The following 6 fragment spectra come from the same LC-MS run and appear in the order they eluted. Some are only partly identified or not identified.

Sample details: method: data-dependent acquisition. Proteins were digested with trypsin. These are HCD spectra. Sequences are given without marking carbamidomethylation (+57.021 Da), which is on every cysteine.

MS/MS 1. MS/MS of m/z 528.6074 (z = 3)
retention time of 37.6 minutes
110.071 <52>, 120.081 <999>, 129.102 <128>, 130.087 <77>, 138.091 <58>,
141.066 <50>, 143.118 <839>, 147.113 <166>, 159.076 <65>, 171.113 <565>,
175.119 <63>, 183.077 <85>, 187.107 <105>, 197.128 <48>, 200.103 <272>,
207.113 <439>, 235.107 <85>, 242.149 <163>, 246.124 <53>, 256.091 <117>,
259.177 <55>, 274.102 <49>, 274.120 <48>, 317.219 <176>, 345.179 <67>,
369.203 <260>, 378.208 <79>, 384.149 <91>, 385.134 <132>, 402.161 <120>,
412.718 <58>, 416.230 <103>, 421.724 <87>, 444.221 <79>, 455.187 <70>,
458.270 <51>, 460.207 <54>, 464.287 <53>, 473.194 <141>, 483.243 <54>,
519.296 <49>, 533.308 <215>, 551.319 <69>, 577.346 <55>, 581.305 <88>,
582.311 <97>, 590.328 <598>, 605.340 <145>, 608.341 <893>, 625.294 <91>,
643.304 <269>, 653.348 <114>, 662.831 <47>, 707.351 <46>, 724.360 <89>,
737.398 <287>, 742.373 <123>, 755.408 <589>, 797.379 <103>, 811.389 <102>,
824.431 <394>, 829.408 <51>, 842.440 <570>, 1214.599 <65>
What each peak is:
ion	m/z
y(1)	147.113
y(3)	317.219
y(4)	464.287
y(5)	551.319
y(6)	608.341
y(7)	755.408
y(7)++	378.208
y(8)	842.440
y(8)++	421.724
y(12)	1214.599
y(14)++	707.351
b(2)	171.113
b(3)	242.149
b(7)	643.304
b(8)	742.373
b(9)	829.408
y(1)-H2O	129.102
y(1)-NH3	130.087
y(5)-H2O	533.308
y(6)-H2O	590.328
y(7)-H2O	737.398
y(7)-H2O++	369.203
y(8)-H2O	824.431
y(8)-H2O++	412.718
y(13)-H2O++	662.831
b(7)-H2O	625.294
b(8)-H2O	724.360
b(9)-H2O	811.389
a(2)	143.118
internal GT-H2O	141.066
internal GT	159.076
internal VS	187.107
internal AQ	200.103
internal SF-CO	207.113
internal SF	235.107
internal GTD-H2O	256.091
internal GTD	274.102
internal QGTD	402.161
Imm-F	120.081
What it could be:
* GLAQGTDVSFGSFGLK	secure
Residues the ladder does not order: G1-L2, G5-D7, G14-L15

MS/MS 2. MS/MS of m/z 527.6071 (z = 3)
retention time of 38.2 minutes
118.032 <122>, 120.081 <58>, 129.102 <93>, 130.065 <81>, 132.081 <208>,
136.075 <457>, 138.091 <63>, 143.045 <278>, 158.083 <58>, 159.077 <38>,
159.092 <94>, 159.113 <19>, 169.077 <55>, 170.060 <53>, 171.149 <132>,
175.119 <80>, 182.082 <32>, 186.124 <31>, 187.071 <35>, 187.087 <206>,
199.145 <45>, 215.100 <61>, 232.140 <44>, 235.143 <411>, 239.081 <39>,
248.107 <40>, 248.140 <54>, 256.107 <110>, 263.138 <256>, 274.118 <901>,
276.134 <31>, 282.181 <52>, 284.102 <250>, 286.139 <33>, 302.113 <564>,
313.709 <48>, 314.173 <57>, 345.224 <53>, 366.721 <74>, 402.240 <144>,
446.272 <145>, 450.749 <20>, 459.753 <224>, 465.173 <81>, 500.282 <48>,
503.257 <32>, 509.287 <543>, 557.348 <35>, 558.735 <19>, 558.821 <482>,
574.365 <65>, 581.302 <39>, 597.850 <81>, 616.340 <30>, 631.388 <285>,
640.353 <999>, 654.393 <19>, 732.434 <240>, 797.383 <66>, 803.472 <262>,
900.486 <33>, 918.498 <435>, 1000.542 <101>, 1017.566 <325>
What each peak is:
ion	m/z
y(1)	175.119
y(2)	232.140
y(3)	345.224
y(4)	446.272
y(5)	574.365
y(6)	631.388
y(7)	732.434
y(7)++	366.721
y(8)	803.472
y(8)++	402.240
y(9)	918.498
y(9)++	459.753
y(10)	1017.566
y(10)++	509.287
y(11)++	558.821
y(12)++	640.353
b(2)	302.113
b(3)	465.173
y(9)-H2O	900.486
y(9)-H2O++	450.749
y(10)-NH3	1000.542
y(10)-H2O++	500.282
b(2)-H2O	284.102
a(2)	274.118
internal TG	159.077
internal VV-CO	171.149
internal GK	186.124
internal DA	187.071
internal VV	199.145
internal VD	215.100
internal YV-CO	235.143
internal YV	263.138
internal VDA	286.139
internal VVD	314.173
Imm-Y	136.075
Imm-W	159.092
What it could be:
* DWYVVDATGKTLGR	secure
Residues the ladder does not order: D1-W2

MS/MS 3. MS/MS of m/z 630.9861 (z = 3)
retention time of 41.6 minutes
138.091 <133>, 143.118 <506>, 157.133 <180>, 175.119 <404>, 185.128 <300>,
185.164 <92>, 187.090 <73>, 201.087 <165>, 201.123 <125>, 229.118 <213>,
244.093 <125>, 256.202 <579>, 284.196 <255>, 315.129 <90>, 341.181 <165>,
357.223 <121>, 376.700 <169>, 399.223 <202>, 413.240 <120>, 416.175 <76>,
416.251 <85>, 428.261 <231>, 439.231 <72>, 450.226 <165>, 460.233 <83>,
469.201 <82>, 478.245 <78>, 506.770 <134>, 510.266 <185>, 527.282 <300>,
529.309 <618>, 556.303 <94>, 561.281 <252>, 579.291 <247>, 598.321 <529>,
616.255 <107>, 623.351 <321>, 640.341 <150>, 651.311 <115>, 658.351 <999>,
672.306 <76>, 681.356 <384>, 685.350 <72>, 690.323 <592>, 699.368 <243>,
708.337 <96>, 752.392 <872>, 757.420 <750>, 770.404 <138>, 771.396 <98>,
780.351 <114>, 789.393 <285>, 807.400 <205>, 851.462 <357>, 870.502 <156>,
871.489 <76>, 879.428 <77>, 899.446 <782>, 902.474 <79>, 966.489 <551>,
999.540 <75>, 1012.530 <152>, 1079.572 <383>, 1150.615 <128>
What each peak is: nothing assigned
What it could be: unidentified

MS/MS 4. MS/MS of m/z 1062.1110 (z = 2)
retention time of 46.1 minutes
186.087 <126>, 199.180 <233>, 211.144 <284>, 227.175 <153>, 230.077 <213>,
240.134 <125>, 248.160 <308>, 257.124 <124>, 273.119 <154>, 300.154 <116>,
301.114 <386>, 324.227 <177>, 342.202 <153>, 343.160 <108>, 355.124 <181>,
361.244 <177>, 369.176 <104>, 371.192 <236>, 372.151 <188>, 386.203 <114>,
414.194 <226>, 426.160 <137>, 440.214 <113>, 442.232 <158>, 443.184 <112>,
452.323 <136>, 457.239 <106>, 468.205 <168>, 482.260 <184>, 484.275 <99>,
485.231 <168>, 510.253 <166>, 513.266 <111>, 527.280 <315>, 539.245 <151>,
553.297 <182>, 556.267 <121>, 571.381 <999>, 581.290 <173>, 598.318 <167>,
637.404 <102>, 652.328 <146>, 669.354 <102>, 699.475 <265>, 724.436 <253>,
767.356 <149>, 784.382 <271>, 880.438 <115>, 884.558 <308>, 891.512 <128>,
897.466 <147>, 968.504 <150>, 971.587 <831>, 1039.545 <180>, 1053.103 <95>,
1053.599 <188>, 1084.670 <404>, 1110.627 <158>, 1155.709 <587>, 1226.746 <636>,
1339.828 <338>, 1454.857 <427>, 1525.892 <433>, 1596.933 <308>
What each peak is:
ion	m/z
y(2)	248.160
y(3)	361.244
y(5)	571.381
y(6)	699.475
y(8)	884.558
y(9)	971.587
y(10)	1084.670
y(11)	1155.709
y(12)	1226.746
y(13)	1339.828
y(14)	1454.857
y(15)	1525.892
y(16)	1596.933
y(18)++	891.512
b(2)	227.175
b(3)	342.202
b(5)	527.280
b(6)	598.318
b(7)	669.354
b(8)	784.382
b(9)	897.466
b(10)	968.504
b(11)	1039.545
b(5)-NH3	510.253
b(6)-NH3	581.290
b(7)-NH3	652.328
b(8)-NH3	767.356
b(9)-NH3	880.438
a(2)	199.180
p-H2O++	1053.103
p-NH3++	1053.599
internal NA	186.087
internal PL	211.144
internal DN	230.077
internal NAA	257.124
internal SGQ	273.119
internal ADL	300.154
internal DNA	301.114
internal PLI	324.227
internal LDN	343.160
internal AADL	371.192
internal DNAA	372.151
internal ISGQ	386.203
internal KPLI	452.323
What it could be:
* LLDNAAADLAAISGQKPLITK	secure
Residues the ladder does not order: N4-A5, G14-Q15, P17-L18, T20-K21

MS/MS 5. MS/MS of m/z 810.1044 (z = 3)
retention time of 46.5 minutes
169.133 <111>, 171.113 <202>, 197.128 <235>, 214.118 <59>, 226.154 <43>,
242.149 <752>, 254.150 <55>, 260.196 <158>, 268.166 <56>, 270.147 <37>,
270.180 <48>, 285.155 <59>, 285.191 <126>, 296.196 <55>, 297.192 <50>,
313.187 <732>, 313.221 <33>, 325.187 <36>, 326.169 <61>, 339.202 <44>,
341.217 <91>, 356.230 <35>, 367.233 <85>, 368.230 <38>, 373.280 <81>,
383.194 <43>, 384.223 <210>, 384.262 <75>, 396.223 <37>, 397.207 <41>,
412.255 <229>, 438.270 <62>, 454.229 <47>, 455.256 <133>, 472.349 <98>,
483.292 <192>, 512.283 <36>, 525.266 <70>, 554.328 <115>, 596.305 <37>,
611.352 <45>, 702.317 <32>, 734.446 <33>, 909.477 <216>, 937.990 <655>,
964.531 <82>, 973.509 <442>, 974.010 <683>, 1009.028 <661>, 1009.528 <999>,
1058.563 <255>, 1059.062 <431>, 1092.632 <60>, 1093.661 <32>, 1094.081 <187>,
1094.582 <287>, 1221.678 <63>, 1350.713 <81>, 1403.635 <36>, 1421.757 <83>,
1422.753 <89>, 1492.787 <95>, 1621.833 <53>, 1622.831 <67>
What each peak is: nothing assigned
What it could be: unassigned

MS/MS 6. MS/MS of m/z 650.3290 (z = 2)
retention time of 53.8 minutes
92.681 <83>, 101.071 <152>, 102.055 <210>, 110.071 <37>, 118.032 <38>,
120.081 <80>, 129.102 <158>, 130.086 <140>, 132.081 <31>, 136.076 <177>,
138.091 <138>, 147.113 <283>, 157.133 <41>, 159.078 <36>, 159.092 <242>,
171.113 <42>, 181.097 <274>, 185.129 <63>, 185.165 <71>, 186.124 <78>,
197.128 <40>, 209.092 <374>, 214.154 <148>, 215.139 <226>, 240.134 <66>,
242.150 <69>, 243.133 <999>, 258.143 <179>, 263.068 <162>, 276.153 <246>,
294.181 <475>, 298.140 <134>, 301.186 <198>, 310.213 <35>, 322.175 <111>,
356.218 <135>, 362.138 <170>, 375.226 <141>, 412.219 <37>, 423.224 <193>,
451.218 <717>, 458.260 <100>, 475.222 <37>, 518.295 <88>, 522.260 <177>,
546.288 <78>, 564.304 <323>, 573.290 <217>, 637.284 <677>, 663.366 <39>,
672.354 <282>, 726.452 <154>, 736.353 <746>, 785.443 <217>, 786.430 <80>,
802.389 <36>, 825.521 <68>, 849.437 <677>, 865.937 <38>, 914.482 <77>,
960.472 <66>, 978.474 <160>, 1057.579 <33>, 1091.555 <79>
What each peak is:
ion	m/z
y(1)	147.113
y(2)	276.153
y(3)	375.226
y(4)	522.260
y(5)	637.284
y(6)	736.353
y(7)	849.437
y(8)	978.474
y(9)	1091.555
y(9)++	546.288
b(2)	209.092
b(3)	322.175
b(4)	451.218
b(5)	564.304
b(6)	663.366
y(1)-H2O	129.102
y(1)-NH3	130.086
y(2)-H2O	258.143
y(4)-CH4SO	458.260
y(5)-CH4SO	573.290
y(6)-CH4SO	672.354
y(7)-CH4SO	785.443
y(8)-CH4SO	914.482
y(8)-H2O	960.472
a(2)	181.097
a(3)	294.181
a(4)	423.224
internal LE-CO	215.139
internal LE	243.133
internal DM[Oxidation]	263.068
internal LEL	356.218
internal VDM[Oxidation]	362.138
internal LVDM[Oxidation]	475.222
Imm-Q	101.071
Imm-E	102.055
What it could be:
* [Gln->pyro-Glu]-QPLELVDM[Oxidation]VEK	secure
Residues the ladder does not order: Q1-P2